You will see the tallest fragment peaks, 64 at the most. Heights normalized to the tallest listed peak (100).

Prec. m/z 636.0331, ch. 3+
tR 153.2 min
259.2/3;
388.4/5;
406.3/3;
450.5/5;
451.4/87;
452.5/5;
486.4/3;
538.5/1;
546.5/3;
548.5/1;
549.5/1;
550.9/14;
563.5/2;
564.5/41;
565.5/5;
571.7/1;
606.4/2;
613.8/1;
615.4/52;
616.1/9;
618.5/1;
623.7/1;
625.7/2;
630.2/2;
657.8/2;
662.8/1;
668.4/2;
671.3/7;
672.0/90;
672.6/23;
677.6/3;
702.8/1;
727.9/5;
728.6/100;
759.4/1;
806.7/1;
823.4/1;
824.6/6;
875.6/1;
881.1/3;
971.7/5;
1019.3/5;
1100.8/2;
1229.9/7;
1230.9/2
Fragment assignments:
- y1, 451.4
- y2, 564.5
- y3, 677.6
- b4, 824.6
- b5, 971.7
- b5++, 486.4
- b6++, 550.9
- b7, 1229.9
- b7++, 615.4
- b8++, 672.0
- b9++, 728.6
- y2-H2O, 546.5
- b7-H2O++, 606.4
- y1 M+1, 452.5
- y2 M+1, 565.5
- b7 M+1, 1230.9
Proposed peptide: (tmtpro)-LENYFEELLK(tmtpro)
Match confidence: secure
Elemental formula: C77[13C]14H142N14[15N]4O25
Theoretical neutral mass: 1905.0745 Da
Explained intensity: 82%
From protein: Transcription intermediary factor 1-alpha (TRIM24, O15164)
Organism: Homo sapiens
Precursor neutral mass: 1905.077 Da
Order not shown by the fragments: L1-Y4

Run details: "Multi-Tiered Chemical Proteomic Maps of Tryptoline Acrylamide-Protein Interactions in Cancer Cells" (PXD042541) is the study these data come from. Sampled organism(s): Homo sapiens. The sample: strain: Ramos; material: cells. The peptides result from digestion with trypsin. Note that fragmentation was by CID. Fragment tolerance: 0.5 m/z.